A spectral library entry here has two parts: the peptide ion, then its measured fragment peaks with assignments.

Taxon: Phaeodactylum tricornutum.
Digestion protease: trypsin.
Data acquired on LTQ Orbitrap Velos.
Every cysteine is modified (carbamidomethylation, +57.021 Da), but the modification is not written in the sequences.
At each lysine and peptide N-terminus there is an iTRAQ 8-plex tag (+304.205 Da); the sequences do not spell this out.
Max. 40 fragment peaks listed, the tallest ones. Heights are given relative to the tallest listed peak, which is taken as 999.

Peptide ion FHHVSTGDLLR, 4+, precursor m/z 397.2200
moz 110.071, height 249, label immonium H
moz 143.100, height 168
moz 145.109, height 177
moz 153.108, height 411
moz 157.097, height 152
moz 158.081, height 188
moz 159.104, height 120
moz 160.088, height 111
moz 161.110, height 999
moz 163.098, height 163
moz 175.119, height 279, label y1
moz 209.078, height 267
moz 249.145, height 151
moz 279.145, height 118
moz 288.203, height 668, label y2
moz 304.837, height 201, label b5³⁺
moz 305.211, height 254, label intact tag
moz 311.139, height 232
moz 323.140, height 331
moz 326.513, height 112
moz 337.162, height 190
moz 363.701, height 595, label b3²⁺
moz 374.207, height 165
moz 379.261, height 369
moz 388.233, height 313
moz 401.287, height 401, label y3
moz 413.236, height 361, label b4²⁺
moz 419.255, height 129
moz 447.747, height 300, label b5-H2O²⁺
moz 451.314, height 594
moz 456.751, height 228, label b5²⁺
moz 472.268, height 465
moz 481.274, height 130
moz 515.328, height 202
moz 516.312, height 292, label y4
moz 522.355, height 252
moz 535.786, height 127, label b7²⁺
moz 573.334, height 384, label y5
moz 589.336, height 242, label b2
moz 593.300, height 495, label b8²⁺
Est. probability: 0.90

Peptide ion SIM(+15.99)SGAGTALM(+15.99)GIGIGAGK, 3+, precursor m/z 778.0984
moz 143.118, height 65
moz 201.183, height 79
moz 205.064, height 124, label int(M(+15.99)G)
moz 219.194, height 155
moz 221.194, height 59
moz 261.127, height 77, label int(IM(+15.99))
moz 290.153, height 123
moz 305.209, height 111, label intact tag
moz 318.148, height 152, label int(LM(+15.99)G)
moz 434.231, height 67
moz 451.316, height 136, label y1
moz 504.259, height 265
moz 505.325, height 69, label b2
moz 508.337, height 337, label y2
moz 513.264, height 153
moz 539.777, height 568
moz 548.783, height 203
moz 579.373, height 194, label y3
moz 596.320, height 87
moz 605.325, height 254
moz 636.396, height 999, label y4
moz 652.360, height 115, label b3
moz 669.838, height 116
moz 678.843, height 139
moz 698.349, height 84
moz 707.352, height 134
moz 717.900, height 80
moz 749.481, height 168, label y5
moz 760.404, height 61
moz 796.410, height 62, label b5
moz 806.500, height 782, label y6
moz 867.449, height 159, label b6
moz 924.469, height 92, label b7
moz 976.608, height 158, label y8
moz 1007.503, height 70, label b8-H2O
moz 1025.522, height 146, label b8
moz 1078.538, height 60, label b9-H2O
moz 1096.558, height 443, label b9
moz 1209.640, height 341, label b10
moz 1413.684, height 90, label b12
Est. probability: 0.99